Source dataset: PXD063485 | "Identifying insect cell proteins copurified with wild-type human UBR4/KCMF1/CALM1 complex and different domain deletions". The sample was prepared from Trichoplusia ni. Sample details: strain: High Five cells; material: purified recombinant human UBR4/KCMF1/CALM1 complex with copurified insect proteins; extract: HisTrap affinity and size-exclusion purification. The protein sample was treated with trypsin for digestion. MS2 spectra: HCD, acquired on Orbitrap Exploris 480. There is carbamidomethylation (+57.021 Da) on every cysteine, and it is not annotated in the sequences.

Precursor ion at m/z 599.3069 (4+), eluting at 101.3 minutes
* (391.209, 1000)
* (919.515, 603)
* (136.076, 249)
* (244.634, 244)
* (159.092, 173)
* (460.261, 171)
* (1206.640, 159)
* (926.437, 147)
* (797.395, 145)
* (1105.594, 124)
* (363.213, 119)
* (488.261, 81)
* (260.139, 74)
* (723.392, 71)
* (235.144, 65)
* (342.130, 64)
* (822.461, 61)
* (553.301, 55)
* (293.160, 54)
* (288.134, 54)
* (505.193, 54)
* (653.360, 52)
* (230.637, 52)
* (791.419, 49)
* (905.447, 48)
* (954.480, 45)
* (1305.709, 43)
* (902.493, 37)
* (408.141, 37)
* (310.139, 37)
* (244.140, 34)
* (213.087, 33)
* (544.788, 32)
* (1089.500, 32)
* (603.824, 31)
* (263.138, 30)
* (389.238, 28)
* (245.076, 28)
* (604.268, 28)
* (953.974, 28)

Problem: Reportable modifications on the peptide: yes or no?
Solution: No modifications to list.

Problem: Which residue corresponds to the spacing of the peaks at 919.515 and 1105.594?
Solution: The interval measures 186.079 and matches tryptophan (W), residue mass 186.079.

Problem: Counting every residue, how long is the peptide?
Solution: Residue count: 19.

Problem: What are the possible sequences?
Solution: RSFPPPDEYVTWPVFRWSK
Confidence: 99%

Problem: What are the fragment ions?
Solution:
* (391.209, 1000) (b(3))
* (919.515, 603) (y(7))
* (136.076, 249) (immonium Y)
* (244.634, 244) (b(4)++)
* (159.092, 173) (immonium W)
* (460.261, 171) (y(7)++)
* (1206.640, 159) (y(9))
* (926.437, 147) (b(8))
* (797.395, 145) (b(7))
* (1105.594, 124) (y(8))
* (363.213, 119) (a(3))
* (488.261, 81) (b(4))
* (260.139, 74) (TW-CO internal)
* (723.392, 71) (y(5))
* (235.144, 65) (YV-CO internal)
* (342.130, 64) (PDE internal)
* (822.461, 61) (y(6))
* (553.301, 55) (y(8)++)
* (293.160, 54) (b(5)++)
* (288.134, 54) (TW internal)
* (505.193, 54) (PDEY internal)
* (653.360, 52) (y(10)++)
* (230.637, 52) (?)
* (791.419, 49) (?)
* (905.447, 48) (y(14)++)
* (954.480, 45) (y(15)++ 13C)
* (1305.709, 43) (y(10))
* (902.493, 37) (y(7)-NH3)
* (408.141, 37) (DEY internal)
* (310.139, 37) (PPD internal)
* (244.140, 34) (b(2))
* (213.087, 33) (PD internal)
* (544.788, 32) (y(8)-NH3++)
* (1089.500, 32) (b(9))
* (603.824, 31) (y(9)++)
* (263.138, 30) (YV internal)
* (389.238, 28) (?)
* (245.076, 28) (DE internal)
* (604.268, 28) (?)
* (953.974, 28) (y(15)++)

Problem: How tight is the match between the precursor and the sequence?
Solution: Using the theoretical m/z of 599.3062, one obtains an error of +1.2 ppm.

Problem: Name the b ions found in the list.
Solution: b2, b3, b4, b5, b7, b8 and b9.

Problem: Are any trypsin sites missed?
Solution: It contains 2, located after R1 and R16.